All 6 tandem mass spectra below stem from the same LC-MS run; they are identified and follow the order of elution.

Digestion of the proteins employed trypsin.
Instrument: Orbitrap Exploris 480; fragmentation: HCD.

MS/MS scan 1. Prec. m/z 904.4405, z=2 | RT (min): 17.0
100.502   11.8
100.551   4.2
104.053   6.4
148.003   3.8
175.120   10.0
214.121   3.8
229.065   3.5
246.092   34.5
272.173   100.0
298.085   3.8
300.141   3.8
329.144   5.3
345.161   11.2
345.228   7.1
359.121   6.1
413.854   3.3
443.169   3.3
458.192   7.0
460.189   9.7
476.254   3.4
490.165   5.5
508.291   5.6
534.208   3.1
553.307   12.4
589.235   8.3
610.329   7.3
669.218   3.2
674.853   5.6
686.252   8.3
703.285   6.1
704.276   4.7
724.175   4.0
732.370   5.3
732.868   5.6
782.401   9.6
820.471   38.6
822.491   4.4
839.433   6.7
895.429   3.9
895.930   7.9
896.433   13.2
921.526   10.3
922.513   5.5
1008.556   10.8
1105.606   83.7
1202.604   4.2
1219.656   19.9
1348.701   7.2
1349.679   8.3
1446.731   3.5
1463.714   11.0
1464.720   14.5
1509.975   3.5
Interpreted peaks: 175.120 y1 +R, 345.228 y3 +GI, 508.291 y4 +Y, 820.471 y7 +PSK, 921.526 y8 +T, 1008.556 y9 +S, 1105.606 y10 +P, 553.307 y10++, 1219.656 y11 +N, 610.329 y11++, 1348.701 y12 +E, 674.853 y12++, 1463.714 y13 +D, 732.370 y13++, 246.092 b2 +MN, 345.161 b3 +V, 460.189 b4 +D, 589.235 b5 +E, 703.285 b6 +N, 229.065 b2-NH3, 443.169 b4-NH3, 686.252 b6-NH3, 895.429 precursor-H2O++, 895.930 precursor-NH3++, 214.121 internal NV, 359.121 internal DEN, 458.192 internal NVDE, 476.254 internal PSKY, 104.053 immonium M, 732.868 y13++ 13C, 896.433 precursor-NH3++ 13C, 1464.720 y13 13C
Candidate: MNVDENPSTPSKYGIR
Confidence: very high
Alternative assignments: none in contention
Theoretical neutral mass: 1806.8570 Da
Bonds covered: 11 of 15

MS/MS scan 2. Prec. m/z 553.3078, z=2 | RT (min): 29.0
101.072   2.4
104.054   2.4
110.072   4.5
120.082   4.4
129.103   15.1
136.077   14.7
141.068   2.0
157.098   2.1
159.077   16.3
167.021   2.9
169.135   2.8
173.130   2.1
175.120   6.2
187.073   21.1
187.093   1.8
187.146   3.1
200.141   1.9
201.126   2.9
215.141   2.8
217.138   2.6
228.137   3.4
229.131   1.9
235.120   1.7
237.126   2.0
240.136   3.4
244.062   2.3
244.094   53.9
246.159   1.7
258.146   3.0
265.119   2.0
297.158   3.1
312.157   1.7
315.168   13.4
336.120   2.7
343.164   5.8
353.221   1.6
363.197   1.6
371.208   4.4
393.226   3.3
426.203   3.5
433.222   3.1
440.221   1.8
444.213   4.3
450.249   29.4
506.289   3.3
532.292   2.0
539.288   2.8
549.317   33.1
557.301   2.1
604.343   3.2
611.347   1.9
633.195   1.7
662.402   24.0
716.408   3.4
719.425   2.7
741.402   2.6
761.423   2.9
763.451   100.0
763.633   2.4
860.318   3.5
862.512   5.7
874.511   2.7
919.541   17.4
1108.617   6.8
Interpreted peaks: 175.120 y1 +R, 246.159 y2 +A, 393.226 y3 +F, 450.249 y4 +G, 549.317 y5 +V, 662.402 y6 +L, 763.451 y7 +T, 862.512 y8 +V, 919.541 y9 +G, 187.073 b2 +DA, 244.094 b3 +G, 343.164 b4 +V, 444.213 b5 +T, 557.301 b6 +L, 229.131 y2-NH3, 433.222 y4-NH3, 532.292 y5-NH3, 426.203 b5-H2O, 539.288 b6-H2O, 159.077 a2, 315.168 a4, 129.103 internal GV-CO, 157.098 internal GV, 173.130 internal VT-CO, 187.146 internal TL-CO, 201.126 internal VT, 215.141 internal TL, 228.137 internal AGV, 240.136 internal GVT-H2O, 258.146 internal GVT, 120.082 immonium F
Candidate: DAGVTLVGFAR
Confidence: very high
Alternative assignments: none in contention
Theoretical neutral mass: 1104.5928 Da
Bonds covered: 9 of 10

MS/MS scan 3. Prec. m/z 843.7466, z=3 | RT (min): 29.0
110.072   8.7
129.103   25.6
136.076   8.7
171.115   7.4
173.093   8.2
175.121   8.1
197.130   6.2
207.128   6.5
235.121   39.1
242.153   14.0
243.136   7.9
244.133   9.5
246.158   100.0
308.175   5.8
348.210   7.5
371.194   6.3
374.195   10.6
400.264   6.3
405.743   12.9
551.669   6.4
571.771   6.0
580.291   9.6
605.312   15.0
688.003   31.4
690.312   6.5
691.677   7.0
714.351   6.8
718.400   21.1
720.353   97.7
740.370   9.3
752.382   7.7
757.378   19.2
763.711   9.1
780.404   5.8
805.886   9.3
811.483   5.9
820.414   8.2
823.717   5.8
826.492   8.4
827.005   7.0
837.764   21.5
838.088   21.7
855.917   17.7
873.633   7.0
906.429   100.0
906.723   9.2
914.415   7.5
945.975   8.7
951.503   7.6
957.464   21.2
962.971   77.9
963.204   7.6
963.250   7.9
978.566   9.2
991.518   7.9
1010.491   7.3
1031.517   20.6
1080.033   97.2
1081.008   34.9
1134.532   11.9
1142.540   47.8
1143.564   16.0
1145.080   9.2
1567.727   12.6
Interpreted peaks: 175.121 y1 +R, 246.158 y2 +A, 374.195 y6++, 580.291 y9++ +PWE, 690.312 y11++ +GY, 855.917 y14++ +TMV, 906.429 y15++ +T, 962.971 y16++ +I, 1031.517 y17++ +H, 1080.033 y18++ +P, 242.153 b3 +AGL, 371.194 b4 +E, 605.312 b6 +PH, 718.400 b7 +I, 1142.540 b20++, 571.771 y9-NH3++, 837.764 precursor-H2O+++, 838.088 precursor-NH3+++, 171.115 internal GL, 207.128 internal PH-CO, 235.121 internal PH, 243.136 internal LE, 110.072 immonium H, 136.076 immonium Y
Candidate: AGLEPHITTMVGYPWETREDAR
Confidence: high
Alternative assignments: none in contention
Theoretical neutral mass: 2528.2118 Da
Bonds covered: 11 of 21

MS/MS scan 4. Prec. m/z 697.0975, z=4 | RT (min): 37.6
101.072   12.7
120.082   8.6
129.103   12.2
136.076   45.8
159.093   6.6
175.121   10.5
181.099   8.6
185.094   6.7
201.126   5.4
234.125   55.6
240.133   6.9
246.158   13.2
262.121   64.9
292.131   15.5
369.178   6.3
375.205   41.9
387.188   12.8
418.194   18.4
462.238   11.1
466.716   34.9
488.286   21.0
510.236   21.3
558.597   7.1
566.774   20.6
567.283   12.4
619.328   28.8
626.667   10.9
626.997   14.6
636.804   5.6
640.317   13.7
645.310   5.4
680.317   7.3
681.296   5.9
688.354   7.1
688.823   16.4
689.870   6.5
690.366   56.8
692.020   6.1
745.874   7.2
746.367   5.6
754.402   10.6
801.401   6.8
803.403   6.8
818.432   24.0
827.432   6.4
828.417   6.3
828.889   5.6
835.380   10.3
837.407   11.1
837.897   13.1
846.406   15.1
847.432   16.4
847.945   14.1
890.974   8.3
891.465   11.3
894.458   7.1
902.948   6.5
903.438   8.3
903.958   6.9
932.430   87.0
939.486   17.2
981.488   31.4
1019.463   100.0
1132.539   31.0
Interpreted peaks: 175.121 y1 +R, 246.158 y2 +A, 375.205 y3 +E, 488.286 y4 +L, 619.328 y5 +M, 690.366 y6 +A, 818.432 y7 +Q, 981.488 y8 +Y, 387.188 b3 +EKE, 688.354 b11++, 745.874 b12++ +D, 846.406 b14++ +NS, 902.948 b15++ +I, 801.401 y7-NH3, 240.133 b2-H2O, 369.178 b3-H2O, 185.094 b3-H2O++, 837.407 b14-H2O++, 837.897 b14-NH3++, 101.072 immonium Q, 136.076 immonium Y, 159.093 immonium W
Candidate: EKEPETLKYWADNSIYQAMLEAR
Confidence: very high
Alternative assignments: none in contention
Theoretical neutral mass: 2784.3429 Da
Bonds covered: 12 of 22

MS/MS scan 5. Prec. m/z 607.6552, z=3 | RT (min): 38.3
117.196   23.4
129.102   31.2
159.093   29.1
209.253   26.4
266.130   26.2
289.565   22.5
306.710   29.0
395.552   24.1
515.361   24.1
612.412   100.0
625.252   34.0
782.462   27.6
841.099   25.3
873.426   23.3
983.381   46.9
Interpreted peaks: 515.361 y5, 612.412 y6 +P, 306.710 y6++, 266.130 b2 +HQ, 625.252 b5 +PM(ox)D, 983.381 b8 +WDG, 129.102 y1-H2O, 159.093 immonium W
Candidate: HQPM(ox)DWDGIIPALLAK
Confidence: high
Alternative assignments: none in contention
Theoretical neutral mass: 1819.9291 Da
Bonds covered: 5 of 15

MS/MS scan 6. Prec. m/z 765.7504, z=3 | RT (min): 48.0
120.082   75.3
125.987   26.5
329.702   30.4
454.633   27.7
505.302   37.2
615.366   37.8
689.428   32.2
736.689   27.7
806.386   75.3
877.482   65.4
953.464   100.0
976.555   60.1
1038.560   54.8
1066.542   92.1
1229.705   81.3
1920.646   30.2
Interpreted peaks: 505.302 y5, 689.428 y7 +AI, 877.482 y9 +GM, 976.555 y10 +V, 1229.705 y13 +PGV, 615.366 y13++, 806.386 b8, 953.464 b9 +F, 1066.542 b10 +I, 120.082 immonium F
Candidate: SREAFASGFIPGVVGMAISGLTK
Confidence: high
Alternative assignments: none in contention
Theoretical neutral mass: 2294.2093 Da
Bonds covered: 7 of 22